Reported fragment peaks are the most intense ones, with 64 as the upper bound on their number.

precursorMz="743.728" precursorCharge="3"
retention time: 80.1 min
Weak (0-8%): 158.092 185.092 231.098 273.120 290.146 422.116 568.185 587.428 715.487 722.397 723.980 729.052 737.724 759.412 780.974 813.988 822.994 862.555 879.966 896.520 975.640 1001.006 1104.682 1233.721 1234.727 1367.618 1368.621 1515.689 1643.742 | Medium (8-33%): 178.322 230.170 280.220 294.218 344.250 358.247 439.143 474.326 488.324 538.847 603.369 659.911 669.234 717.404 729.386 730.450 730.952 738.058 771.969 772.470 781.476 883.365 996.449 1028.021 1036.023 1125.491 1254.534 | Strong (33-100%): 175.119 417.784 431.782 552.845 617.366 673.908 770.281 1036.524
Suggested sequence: [TMT6plex]-K[TMT6plex]QFLEELLTTQ[Deamidated]C[Methylthio]DR
P(correct): 0.99
Not ruled out: none in contention
Modified residues: a TMT 6/10/11-plex tag on the N-terminus, a TMT 6/10/11-plex tag on K1, deamidation on Q11 and methylthio (MMTS) blocking on C12; Intensity explained: 73%; Bonds covered: 13 of 13; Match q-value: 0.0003; Observed mass: 2228.162 Da; Order taken from the database: none
Labelled peaks: 617.37 is b6 2+, 673.91 is b7 2+, 175.12 is y1, 552.85 is b5 2+, 770.28 is y6, 431.78 is b3 2+, 883.37 is y7, 488.32 is b4 2+, 738.06 is precursor-NH3 3+, 730.95 is b8 2+ isotope, 730.45 is b8 2+, 358.25 is b2 2+, 996.45 is y8, 230.17 is whole tag, 1254.53 is y10, 1125.49 is y9, 669.23 is y5, 772.47 is b9-H2O 2+ isotope, 439.14 is y3, 781.48 is b9 2+ isotope, 294.22 is b1 2+, 771.97 is b9-H2O 2+, 568.19 is y4, 1368.62 is y11 isotope, 737.72 is precursor-H2O 3+, 780.97 is b9 2+, 587.43 is b1, 1367.62 is y11, 422.12 is y3-NH3, 1234.73 is b6 isotope, 862.56 is b3, 158.09 is y1-NH3, 1104.68 is b5, 715.49 is b2, 1233.72 is b6, 231.10 is int(TQ[Deamidated]), 273.12 is y2-NH3, 975.64 is b4, 290.15 is y2

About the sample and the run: The sample was obtained from Mus musculus. Recorded for this sample: strain: C57BL/6J; material: quadriceps muscle; extract: TiO2 phosphopeptide enrichment (acetyl-lysine flow-through); sex: male; mixed groups: young, aged, aged + Corylin, pooled reference. The proteins had been digested by trypsin. Spectra from Orbitrap Fusion Lumos.